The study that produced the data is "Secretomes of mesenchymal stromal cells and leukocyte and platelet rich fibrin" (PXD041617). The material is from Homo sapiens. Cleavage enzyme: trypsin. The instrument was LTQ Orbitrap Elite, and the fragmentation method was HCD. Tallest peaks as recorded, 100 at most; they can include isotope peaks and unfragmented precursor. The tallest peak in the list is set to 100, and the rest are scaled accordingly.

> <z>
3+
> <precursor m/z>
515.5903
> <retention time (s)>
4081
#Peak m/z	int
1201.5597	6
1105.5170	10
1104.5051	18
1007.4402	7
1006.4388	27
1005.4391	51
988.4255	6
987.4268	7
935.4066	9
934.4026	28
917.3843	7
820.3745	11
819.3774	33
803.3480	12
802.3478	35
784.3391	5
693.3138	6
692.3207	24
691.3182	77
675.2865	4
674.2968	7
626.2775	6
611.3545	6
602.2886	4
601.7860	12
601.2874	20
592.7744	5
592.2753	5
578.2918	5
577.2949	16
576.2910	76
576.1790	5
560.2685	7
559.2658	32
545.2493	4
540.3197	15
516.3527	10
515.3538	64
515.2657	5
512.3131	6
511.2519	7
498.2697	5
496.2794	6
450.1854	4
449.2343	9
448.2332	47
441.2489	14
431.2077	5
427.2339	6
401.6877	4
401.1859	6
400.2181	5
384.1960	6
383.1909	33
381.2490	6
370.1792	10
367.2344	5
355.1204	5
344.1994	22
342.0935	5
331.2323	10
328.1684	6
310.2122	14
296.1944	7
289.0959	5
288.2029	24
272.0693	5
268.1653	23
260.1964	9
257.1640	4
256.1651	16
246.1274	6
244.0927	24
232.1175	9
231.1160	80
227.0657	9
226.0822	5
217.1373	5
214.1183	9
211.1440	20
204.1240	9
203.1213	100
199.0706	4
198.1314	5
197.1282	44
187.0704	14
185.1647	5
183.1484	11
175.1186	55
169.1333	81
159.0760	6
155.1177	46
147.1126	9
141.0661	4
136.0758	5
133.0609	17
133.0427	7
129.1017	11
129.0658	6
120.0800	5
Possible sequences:
1) VMLPVADQDQC[+57.0215]IR (prob. 0.99)
Calculated mass: 1543.7487 Da | Matched intensity: 78% | Cleavages seen: 11 of 12 | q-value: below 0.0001 | Protein: Haptoglobin (HP, P00738) | Cleavage: one end was not made by the enzyme | Order not fixed by the main ion series: V1-M2
Peak annotations:
- a(2)+, 203.1213
- internal PV-CO, 169.1333
- b(2)+, 231.1160
- y(5)+, 691.3182
- y(4)+, 576.2910
- y(1)+, 175.1186
- y(8)+, 1005.4391
- y(3)+, 448.2332
- internal PV, 197.1282
- y(6)-NH3+, 802.3478
- internal PVAD, 383.1909
- y(6)+, 819.3774
- y(4)-NH3+, 559.2658
- y(7)+, 934.4026
- y(8)+ M+1, 1006.4388
- y(2)+, 288.2029
- y(5)+ M+1, 692.3207
- internal DQ, 244.0927
- internal PVA, 268.1653
- b(3)+, 344.1994
- internal LP, 211.1440
- y(10)++, 601.2874
- y(9)+, 1104.5051
- y(4)+ M+1, 577.2949
- b(5)+, 540.3197
- b(4)+, 441.2489
- internal AD, 187.0704
- internal LPV, 310.2122
- y(10)++ M+1, 601.7860
- y(6)-NH3+ M+1, 803.3480
- y(6)+ M+1, 820.3745
- internal LP-CO, 183.1484
- y(9)+ M+1, 1105.5170
- a(2)+ M+1, 204.1240
- b(2)+ M+1, 232.1175
- y(7)+ M+1, 935.4066
- y(3)+ M+1, 449.2343
- y(5)-NH3+, 674.2968
- y(7)-NH3+, 917.3843
- immonium C(cam), 133.0427
- y(8)+ M+2, 1007.4402
- y(4)-NH3+ M+1, 560.2685
- y(8)-H2O+, 987.4268
- internal PVADQ, 511.2519
- internal LPVA, 381.2490
- internal PVADQD, 626.2775
- internal PVAD M+1, 384.1960
- internal AD-CO, 159.0760
- y(8)-H2O+ M+1, 988.4255
- y(10)+, 1201.5597
- b(6)+, 611.3545
- y(6)-H2O++, 401.1859
- internal QC[+57.0215], 289.0959
- y(10)-H2O++, 592.2753
- y(3)-NH3+, 431.2077
- internal PV M+1, 198.1314
- y(10)-H2O++ M+1, 592.7744
- y(10)++ M+2, 602.2886
- y(6)-H2O++ M+1, 401.6877